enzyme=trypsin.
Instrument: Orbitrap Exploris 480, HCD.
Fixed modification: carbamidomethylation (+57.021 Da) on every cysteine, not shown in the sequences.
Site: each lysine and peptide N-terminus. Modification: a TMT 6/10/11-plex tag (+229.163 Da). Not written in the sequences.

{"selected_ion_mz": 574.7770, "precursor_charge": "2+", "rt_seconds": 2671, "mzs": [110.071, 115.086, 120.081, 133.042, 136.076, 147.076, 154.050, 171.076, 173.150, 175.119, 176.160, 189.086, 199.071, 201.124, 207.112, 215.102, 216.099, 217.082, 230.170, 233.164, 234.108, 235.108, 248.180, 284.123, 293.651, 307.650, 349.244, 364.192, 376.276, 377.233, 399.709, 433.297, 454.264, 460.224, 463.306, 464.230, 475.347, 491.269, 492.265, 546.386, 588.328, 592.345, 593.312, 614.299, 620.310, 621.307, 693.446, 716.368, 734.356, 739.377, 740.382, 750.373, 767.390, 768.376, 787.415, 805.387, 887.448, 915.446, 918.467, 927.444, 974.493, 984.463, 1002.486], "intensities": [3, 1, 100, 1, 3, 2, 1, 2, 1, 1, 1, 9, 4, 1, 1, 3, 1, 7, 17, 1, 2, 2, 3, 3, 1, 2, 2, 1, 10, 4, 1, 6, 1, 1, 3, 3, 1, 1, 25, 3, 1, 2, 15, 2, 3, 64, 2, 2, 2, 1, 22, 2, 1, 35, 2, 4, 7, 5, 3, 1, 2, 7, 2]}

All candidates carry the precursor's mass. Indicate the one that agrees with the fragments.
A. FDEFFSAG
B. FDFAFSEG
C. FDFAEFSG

Choice A, FDEFFSAG. Counting the matched b and y ions gives 6 for A, 2 for B and 2 for C.

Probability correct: 0.99
Peak labels: 120.081 (immonium F) | 147.076 (y2) | 207.112 (internal FS-CO) | 216.099 (y3-H2O) | 230.170 (whole tag) | 234.108 (y3) | 235.108 (internal FS) | 349.244 (a1) | 492.265 (b2) | 593.312 (a3) | 621.307 (b3) | 740.382 (a4) | 768.376 (b4) | 887.448 (a5) | 915.446 (b5) | 984.463 (b6-H2O)